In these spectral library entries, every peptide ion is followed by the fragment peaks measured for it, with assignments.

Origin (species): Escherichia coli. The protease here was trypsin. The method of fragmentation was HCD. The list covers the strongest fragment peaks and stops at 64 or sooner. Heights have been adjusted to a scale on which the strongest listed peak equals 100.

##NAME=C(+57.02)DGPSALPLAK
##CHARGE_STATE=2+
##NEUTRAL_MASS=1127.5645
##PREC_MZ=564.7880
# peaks
120.081/5
127.088/2
129.102/20 y1-H2O
130.086/14 y1-NH3
133.043/28 a1
136.076/3
139.050/9
143.117/3
147.113/19 y1
157.061/9
177.519/2
181.061/2
183.149/10 int(LP-CO)
185.055/17
185.093/3 int(PS)
190.082/4
200.139/4 y2-H2O
211.144/14 int(LP)
213.033/4
216.098/3
218.150/29 y2
228.215/4
230.059/25
238.120/3 int(PSA-H2O)
242.112/3 int(GPS)
248.068/5 a2
256.130/3 int(PSA)
259.038/7
267.110/4
276.065/27 b2
282.151/2
282.180/17 int(ALP)
288.065/2
300.191/3
331.233/4 y3
333.086/20 b3
341.219/4 y7-H2O²⁺
369.213/2 int(PSAL)
398.241/4
398.753/3 y8²⁺
410.162/3
428.287/100 y4
429.285/9
464.125/2
482.134/3
541.373/19 y5
570.190/2
612.406/9 y6
638.306/2
683.279/4 b7-H2O
699.439/18 y7
707.411/3
796.492/17 y8
853.518/31 y9
968.536/8 y10
Confidence: 99%

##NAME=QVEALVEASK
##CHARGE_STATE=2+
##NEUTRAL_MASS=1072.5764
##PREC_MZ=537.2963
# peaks
120.081/80
129.103/26 y1-H2O
130.086/7 y1-NH3
136.087/8
138.091/9
147.113/27 y1
155.118/9
157.134/8
159.092/18
166.062/21
173.128/8
175.119/25
176.107/35
178.053/9
181.109/10
182.129/48
183.113/100
183.149/18
192.076/31
200.139/43 a2
201.087/20
201.123/21
209.104/47
210.124/18 b2-H2O
211.107/31 b2-NH3
211.144/16
221.128/30
226.667/21
228.134/7 b2
229.119/8
231.113/9
234.146/32 y2
243.109/17
282.181/18
305.181/47 y3
314.170/7 int(EAL)
318.144/7
340.150/39 b3-NH3
404.189/22
410.200/9 b4-H2O
411.187/25 b4-NH3
413.238/7 int(VEAL)
416.212/18 y4-H2O
434.225/44 y4
459.255/16
487.225/18
523.287/21 b5-H2O
528.291/38 p-H2O²⁺
533.295/52 y5
551.221/24
573.301/19
622.348/16 b6-H2O
646.380/30 y6
660.334/32
673.310/14
717.420/35 y7
737.304/10
751.394/23 b7-H2O
760.333/62
773.409/23
824.318/19
828.441/9 y8-H2O
846.455/45 y8
861.460/8
Confidence: 99%

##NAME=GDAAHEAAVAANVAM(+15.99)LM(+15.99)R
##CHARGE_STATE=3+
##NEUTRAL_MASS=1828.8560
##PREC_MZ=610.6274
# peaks
120.081/7
129.102/8
136.075/8
143.081/6 int(AA)
147.113/6
158.092/7 y1-NH3
171.112/6 int(AV)
175.119/29 y1
186.088/36 int(AN)
186.123/8
207.111/6
226.500/6
226.525/8
235.108/5
248.159/18
258.155/5 y2-CH4SO
261.054/5
262.140/7
278.080/36
359.191/7
375.094/9
377.202/7
392.122/8
397.686/7
409.181/6 int(AAHE)
411.691/6 b9²⁺
424.195/5 a5
435.238/8 y3
447.207/17 b10²⁺
452.191/9 b5
454.277/17
463.158/7
476.272/7
518.275/25 y4-CH4SO
525.314/64
581.231/30 b6
582.265/18
589.313/87 y5-CH4SO
624.379/14
646.379/37
652.269/40 b7
653.312/59 y5
687.411/21
688.380/22 y6-CH4SO
723.306/100 b8
738.418/22
752.368/9
759.454/22
762.365/5
794.352/26
802.427/26 y7-CH4SO
815.458/16
822.375/91 b9
823.367/7
830.495/7
865.383/7
866.412/13 y7
873.452/8
893.414/53 b10
894.405/7
927.455/7
944.514/6
964.449/24 b11
1078.476/19
Confidence: 99%

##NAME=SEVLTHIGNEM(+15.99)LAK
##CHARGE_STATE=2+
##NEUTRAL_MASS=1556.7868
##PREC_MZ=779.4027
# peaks
129.102/23 y1-H2O
130.086/18 y1-NH3
141.101/5
147.113/25 y1
169.098/6
171.076/4
189.087/25 a2
200.140/3 y2-H2O
213.160/3 int(VL)
217.082/100 b2
218.150/23 y2
223.154/6
227.768/6
239.114/14 int(TH)
316.150/69 b3
331.235/6 y3
352.198/16 int(LTH)
414.271/4 y4-CH4SO
422.204/3
429.233/4 b4
482.764/14 y9-CH4SO²⁺
503.751/4
503.908/6
503.999/4
504.255/7
512.271/4 b5-H2O
514.764/16 y9²⁺
530.284/5 b5
533.289/4 y10-CH4SO²⁺
565.282/6 y10²⁺
589.835/5
639.358/19
649.326/16 b6-H2O
667.342/24 b6
671.363/6 y12²⁺
714.378/45 y7-CH4SO
721.351/5 y6
738.387/6
747.404/43 p-CH4SO²⁺
747.897/14
827.463/31 y8-CH4SO
891.462/32 y8
912.424/6
964.520/41 y9-CH4SO
1028.515/36 y9
1065.568/34 y10-CH4SO
1080.528/17 b10
1129.563/30 y10
1149.468/4
1163.541/12
1178.639/15
1220.664/4
1227.575/19 b11
1242.637/5 y11
1276.633/5
1328.298/6
1411.740/4
Confidence: 99%

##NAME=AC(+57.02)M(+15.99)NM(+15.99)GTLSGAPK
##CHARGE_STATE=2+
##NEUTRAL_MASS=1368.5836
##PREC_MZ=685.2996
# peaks
129.102/17 y1-H2O
130.086/4 y1-NH3
133.043/4 C(cam) immonium
147.113/14 y1
151.062/3
175.119/6
198.087/4
204.080/15 a2
214.053/11
215.048/16
216.079/3
217.064/4
226.155/16 y2-H2O
232.075/26 b2
244.139/5
244.166/100 y2
249.090/6
262.086/20 int(M(+15.99)N)
288.102/4
315.201/5 y3
347.203/12
372.225/20 y4
379.109/4 b3
459.255/38 y5
487.235/4
529.250/4
572.340/22 y6
575.316/5
673.390/5 y7
730.411/53 y8
777.360/11
813.438/13
877.430/12
878.418/12
927.502/24
974.454/4 y10-NH3
991.487/25 y10
992.455/15
1010.512/11
1074.509/16
1103.475/6
1120.502/14 y11-H2O
1138.511/5 y11
Confidence: 99%